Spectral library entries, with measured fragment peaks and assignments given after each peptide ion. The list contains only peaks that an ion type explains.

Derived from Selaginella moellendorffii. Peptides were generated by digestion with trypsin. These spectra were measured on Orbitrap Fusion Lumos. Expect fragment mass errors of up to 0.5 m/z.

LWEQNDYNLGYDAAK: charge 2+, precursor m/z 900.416
404.4 23 y4
429.3 10 b3
567.5 13 y5
624.5 100 y6
625.5 13 y6+i
737.7 39 y7
738.7 11 y7+i
751.2 40 y13(2+)
768.5 11 b6-H2O
769.5 16 b6-NH3
786.5 13 b6
844.1 39 y14(2+)
851.6 81 y8
852.5 26 y8+i
891.8 25 precursor-H2O(2+)
949.5 12 b7
1014.7 57 y9
1015.8 17 y9+i
1046.6 20 b8-NH3
1063.7 12 b8
1129.7 57 y10
1130.8 18 y10+i
1159.7 30 b9-NH3
1176.8 44 b9
1243.9 88 y11
1244.9 28 y11+i
1371.9 71 y12
1373.0 11 y12+i
1396.9 12 b11
1397.9 11 b11+i
1501.0 59 y13
1502.0 25 y13+i
1512.0 11 b12
Confidence in the match: confident